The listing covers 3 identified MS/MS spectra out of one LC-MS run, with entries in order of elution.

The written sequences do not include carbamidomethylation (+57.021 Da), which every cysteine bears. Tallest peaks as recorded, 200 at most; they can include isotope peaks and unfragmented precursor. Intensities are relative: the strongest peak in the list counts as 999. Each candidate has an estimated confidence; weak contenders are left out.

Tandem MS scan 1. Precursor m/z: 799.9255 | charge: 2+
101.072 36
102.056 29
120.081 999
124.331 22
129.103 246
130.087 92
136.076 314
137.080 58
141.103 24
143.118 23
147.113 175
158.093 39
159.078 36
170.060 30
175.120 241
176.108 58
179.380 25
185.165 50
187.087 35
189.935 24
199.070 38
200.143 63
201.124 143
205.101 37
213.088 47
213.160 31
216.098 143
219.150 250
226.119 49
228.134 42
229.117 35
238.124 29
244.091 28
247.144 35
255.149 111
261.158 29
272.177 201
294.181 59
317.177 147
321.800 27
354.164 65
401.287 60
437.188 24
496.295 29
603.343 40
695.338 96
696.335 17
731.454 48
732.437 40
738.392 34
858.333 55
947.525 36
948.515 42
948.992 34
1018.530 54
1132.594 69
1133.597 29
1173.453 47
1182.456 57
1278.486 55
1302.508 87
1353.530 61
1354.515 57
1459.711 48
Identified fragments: 175.120 y1 +R, 401.287 y3 +II, 603.343 y5 +SD, 731.454 y6 +K, 947.525 y8 +TD, 1132.594 y10 +NA, 354.164 b3 +(-17.03)-QEI, 158.093 y1-NH3, 213.088 a2, 101.072 immonium Q, 102.056 immonium E, 1133.597 y10 M+1
Proposed sequence: (-17.03)-QEILNATDKSDIIR
P(correct): 90%
Share of listed intensity explained: 14%; Observed mass: 1597.836 Da

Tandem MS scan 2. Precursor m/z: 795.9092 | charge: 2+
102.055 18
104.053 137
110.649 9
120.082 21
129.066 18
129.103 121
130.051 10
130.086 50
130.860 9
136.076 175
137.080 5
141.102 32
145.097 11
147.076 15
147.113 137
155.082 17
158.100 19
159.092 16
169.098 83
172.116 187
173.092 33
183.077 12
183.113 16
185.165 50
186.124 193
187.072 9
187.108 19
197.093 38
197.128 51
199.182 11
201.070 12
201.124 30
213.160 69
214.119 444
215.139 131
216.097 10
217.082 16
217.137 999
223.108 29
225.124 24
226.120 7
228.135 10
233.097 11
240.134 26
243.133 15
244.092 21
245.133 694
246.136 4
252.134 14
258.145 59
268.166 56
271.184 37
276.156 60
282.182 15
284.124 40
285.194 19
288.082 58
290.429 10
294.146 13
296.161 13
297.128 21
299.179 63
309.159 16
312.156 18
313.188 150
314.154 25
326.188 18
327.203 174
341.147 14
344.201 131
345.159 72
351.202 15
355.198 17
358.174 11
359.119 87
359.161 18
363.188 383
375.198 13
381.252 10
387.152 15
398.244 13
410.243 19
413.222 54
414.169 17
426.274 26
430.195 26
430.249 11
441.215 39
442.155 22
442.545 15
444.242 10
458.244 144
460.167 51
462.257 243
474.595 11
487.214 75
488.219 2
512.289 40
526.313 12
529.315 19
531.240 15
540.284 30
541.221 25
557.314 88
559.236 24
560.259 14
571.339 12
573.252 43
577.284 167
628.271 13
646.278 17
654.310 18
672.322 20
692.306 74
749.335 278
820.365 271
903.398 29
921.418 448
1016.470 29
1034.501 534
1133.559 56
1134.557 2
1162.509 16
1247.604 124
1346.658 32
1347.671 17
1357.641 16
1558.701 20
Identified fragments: 147.113 y1 +K, 276.156 y2 +E, 363.188 y3 +S, 462.257 y4 +V, 577.284 y5 +D, 692.306 y6 +D, 749.335 y7 +G, 820.365 y8 +A, 921.418 y9 +T, 1034.501 y10 +L, 1247.604 y12 +NV, 245.133 b2 +ML, 344.201 b3 +V, 458.244 b4 +N, 557.314 b5 +V, 129.103 y1-H2O, 130.086 y1-NH3, 258.145 y2-H2O, 444.242 y4-H2O, 560.259 y5-NH3, 326.188 b3-H2O, 441.215 b4-NH3, 540.284 b5-NH3, 217.137 a2, 430.249 a4, 529.315 a5, 129.066 int. AG, 145.097 int. TA-CO, 155.082 int. TA-H2O, 169.098 int. VS-H2O, 173.092 int. TA, 185.165 int. LV-CO, 186.124 int. VN-CO, 187.108 int. VS, 197.128 int. LT-H2O, 213.160 int. LV, 214.119 int. VN, 215.139 int. LT, 217.082 int. SE, 244.092 int. AGD, 288.082 int. GDD, 313.188 int. VNV, 327.203 int. LVN, 359.119 int. AGDD, 387.152 int. GDDV, 426.274 int. LVNV, 102.055 immonium E, 104.053 immonium M, 246.136 b2 M+1
Proposed sequence: MLVNVLTAGDDVSEK
P(correct): 99%
Share of listed intensity explained: 77%; Observed mass: 1589.804 Da

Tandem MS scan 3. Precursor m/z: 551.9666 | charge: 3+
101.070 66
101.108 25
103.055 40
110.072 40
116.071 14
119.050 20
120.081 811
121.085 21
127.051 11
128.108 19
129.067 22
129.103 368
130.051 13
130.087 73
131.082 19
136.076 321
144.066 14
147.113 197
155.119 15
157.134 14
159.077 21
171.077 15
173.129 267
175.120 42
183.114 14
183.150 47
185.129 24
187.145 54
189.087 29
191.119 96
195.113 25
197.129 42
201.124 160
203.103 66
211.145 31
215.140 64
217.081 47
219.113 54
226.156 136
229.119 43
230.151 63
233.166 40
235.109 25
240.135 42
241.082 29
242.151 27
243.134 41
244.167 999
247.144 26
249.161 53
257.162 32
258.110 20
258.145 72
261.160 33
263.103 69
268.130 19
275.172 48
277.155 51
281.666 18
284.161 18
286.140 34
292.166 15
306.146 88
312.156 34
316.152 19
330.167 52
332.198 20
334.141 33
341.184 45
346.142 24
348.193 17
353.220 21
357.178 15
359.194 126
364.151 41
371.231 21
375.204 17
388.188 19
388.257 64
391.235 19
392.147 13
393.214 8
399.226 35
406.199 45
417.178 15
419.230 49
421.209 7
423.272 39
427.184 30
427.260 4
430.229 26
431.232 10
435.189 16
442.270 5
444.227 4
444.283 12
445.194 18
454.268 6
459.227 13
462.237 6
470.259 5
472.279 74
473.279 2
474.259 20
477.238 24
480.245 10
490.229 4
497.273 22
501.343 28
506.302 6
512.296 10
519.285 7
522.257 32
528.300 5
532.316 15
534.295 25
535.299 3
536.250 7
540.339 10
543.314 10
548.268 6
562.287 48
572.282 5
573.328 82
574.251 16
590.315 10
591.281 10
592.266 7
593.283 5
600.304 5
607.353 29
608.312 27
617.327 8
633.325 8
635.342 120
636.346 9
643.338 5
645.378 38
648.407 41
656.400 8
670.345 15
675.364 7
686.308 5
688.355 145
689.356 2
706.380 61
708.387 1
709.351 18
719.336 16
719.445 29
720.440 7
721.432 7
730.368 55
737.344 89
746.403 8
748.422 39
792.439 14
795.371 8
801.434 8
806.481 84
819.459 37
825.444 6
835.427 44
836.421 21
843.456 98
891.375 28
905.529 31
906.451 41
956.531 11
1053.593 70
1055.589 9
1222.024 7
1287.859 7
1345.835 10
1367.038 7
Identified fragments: 147.113 y1 +K, 244.167 y2 +P, 573.328 y5 +TID, 688.355 y6 +D, 835.427 y7 +F, 906.451 y8 +A, 230.151 b2 +TK, 359.194 b3 +E, 472.279 b4 +I, 635.342 b5 +Y, 748.422 b6 +L, 819.459 b7 +A, 129.103 y1-H2O, 130.087 y1-NH3, 226.156 y2-H2O, 670.345 y6-H2O, 341.184 b3-H2O, 454.268 b4-H2O, 617.327 b5-H2O, 444.283 a4, 157.134 int. LA-CO, 185.129 int. LA, 187.145 int. TI-CO, 189.087 int. DT-CO, 191.119 int. AF-CO, 197.129 int. TI-H2O, 215.140 int. TI, 217.081 int. DT, 219.113 int. AF, 229.119 int. ID, 235.109 int. FD-CO, 240.135 int. KE-H2O, 243.134 int. EI, 249.161 int. IY-CO, 258.145 int. KE, 263.103 int. FD, 277.155 int. IY, 312.156 int. DTI-H2O, 330.167 int. DTI, 332.198 int. LAF, 334.141 int. AFD, 346.142 int. FDT-H2O, 348.193 int. YLA, 353.220 int. KEI-H2O, 364.151 int. FDT, 371.231 int. KEI, 388.188 int. EIY-H2O, 406.199 int. EIY, 435.189 int. AFDT, 445.194 int. DTID, 477.238 int. FDTI, 519.285 int. EIYL, 534.295 int. KEIY, 101.108 immonium K, 120.081 immonium F, 136.076 immonium Y, 121.085 immonium F M+1, 473.279 b4 M+1, 535.299 int. KEIY M+1, 636.346 b5 M+1, 689.356 y6 M+1
Proposed sequence: TKEIYLAFDTIDPK
P(correct): 99%
Share of listed intensity explained: 63%; Observed mass: 1652.878 Da
Probable co-eluting peptide: TVDIGNPILSMHSIR/3 at m/z 551.63, with 175.120 y1, 201.124 b2, 316.152 b3, 512.296 y4, 600.304 b6, 643.338 y5, 730.368 y6, 843.456 y7, 1053.593 y9

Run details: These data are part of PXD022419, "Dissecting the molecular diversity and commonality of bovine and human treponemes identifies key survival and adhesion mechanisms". The sample: organism: Treponema sp. T19; material: cell pellet. Digested with trypsin. Instrument used: Q Exactive.